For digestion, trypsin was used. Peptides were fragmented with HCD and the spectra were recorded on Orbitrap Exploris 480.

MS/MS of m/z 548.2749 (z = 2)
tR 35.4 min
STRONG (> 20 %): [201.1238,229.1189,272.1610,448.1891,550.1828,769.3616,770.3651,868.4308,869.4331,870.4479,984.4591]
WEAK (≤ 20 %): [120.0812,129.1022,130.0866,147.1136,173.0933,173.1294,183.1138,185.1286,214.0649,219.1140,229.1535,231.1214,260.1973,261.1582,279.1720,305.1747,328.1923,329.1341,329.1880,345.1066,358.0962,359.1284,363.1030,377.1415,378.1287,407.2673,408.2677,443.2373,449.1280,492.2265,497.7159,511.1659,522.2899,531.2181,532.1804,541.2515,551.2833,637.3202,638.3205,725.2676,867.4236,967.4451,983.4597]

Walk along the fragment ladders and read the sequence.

The precursor at m/z 548.2749 with charge 2+ has a neutral mass of 1094.535 Da.

y ladder as read from the C-terminus, with water plus a proton (19.018) as the base:
y1 147.1136: +128.0958 = K
y2 260.1973: +113.0837 = L/I
y3 407.2673: +147.0700 = F
y4 522.2899: +115.0226 = D
y5 637.3202: +115.0303 = D
y7 867.4236: +230.1034 = a mass that would fit E + T, or M + V
From the last y ion up to MH+: 228.12 = a mass that would fit D + L/I, or E + V

b ions: N-terminus first, starting mass one proton (1.007):
b2 229.1189: +228.1116 = a mass that would fit D + L/I, or E + V, or M + P
b3 328.1923: +99.0734 = V

Between the cleavages of b 328.1923 and y 637.3202, by the precursor mass: 131.04 = M

Putting the steps together: [gap 228.1116]VMDDFLK. This is not a full sequence. Read L as L or I.

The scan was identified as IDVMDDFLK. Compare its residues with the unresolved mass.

Gap 228.1116 -> ID (228.111)
Whole peptide: calculated 1094.532 Da, measured 1094.535.

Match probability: 99%
What each peak is: 147.1136 -> y1, 260.1973 -> y2, 407.2673 -> y3, 522.2899 -> y4, 637.3202 -> y5, 867.4236 -> y7, 229.1189 -> b2, 328.1923 -> b3, 129.1022 -> y1-18, 130.0866 -> y1-17, 201.1238 -> a2, 378.1287 -> int(DDF), 120.0812 -> Imm-F